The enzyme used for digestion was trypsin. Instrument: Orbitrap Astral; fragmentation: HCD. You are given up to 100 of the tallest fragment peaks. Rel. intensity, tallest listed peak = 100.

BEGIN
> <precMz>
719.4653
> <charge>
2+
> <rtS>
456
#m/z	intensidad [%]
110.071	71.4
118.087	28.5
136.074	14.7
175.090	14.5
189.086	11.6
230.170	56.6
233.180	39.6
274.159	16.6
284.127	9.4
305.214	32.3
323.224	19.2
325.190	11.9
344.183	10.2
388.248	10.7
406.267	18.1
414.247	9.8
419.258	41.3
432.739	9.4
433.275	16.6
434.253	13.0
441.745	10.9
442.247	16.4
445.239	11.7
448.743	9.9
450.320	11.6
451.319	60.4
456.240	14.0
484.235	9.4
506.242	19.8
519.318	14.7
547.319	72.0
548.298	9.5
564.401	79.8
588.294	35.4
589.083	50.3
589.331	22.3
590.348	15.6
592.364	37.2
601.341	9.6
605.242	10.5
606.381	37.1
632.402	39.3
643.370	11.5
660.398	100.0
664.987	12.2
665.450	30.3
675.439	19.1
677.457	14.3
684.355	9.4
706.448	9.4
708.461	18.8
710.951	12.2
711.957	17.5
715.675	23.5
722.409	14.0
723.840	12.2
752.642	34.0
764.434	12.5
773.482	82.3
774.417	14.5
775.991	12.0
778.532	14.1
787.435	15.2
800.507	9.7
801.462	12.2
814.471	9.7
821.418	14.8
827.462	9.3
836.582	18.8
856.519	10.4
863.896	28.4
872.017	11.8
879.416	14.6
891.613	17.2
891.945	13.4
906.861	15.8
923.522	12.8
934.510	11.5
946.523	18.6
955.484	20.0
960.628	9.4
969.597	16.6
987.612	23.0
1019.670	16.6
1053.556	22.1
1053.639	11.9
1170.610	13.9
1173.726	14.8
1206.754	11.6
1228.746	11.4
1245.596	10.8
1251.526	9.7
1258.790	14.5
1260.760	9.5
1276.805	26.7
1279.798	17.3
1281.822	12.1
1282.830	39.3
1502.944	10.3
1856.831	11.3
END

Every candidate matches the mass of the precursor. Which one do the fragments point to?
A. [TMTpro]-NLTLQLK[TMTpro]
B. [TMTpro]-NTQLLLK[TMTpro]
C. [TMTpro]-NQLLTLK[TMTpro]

C: [TMTpro]-NQLLTLK[TMTpro].

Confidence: 99%
Assigned peaks:
- 305.214: intact tag
- 419.258: b1
- 451.319: y1
- 519.318: a2
- 547.319: b2
- 564.401: y2
- 632.402: a3
- 643.370: b3-NH3
- 660.398: b3
- 665.450: y3
- 710.951: parent-NH3 2+
- 773.482: b4
- 778.532: y4
- 856.519: b5-H2O
- 891.613: y5
- 969.597: b6-H2O
- 987.612: b6
- 1019.670: y6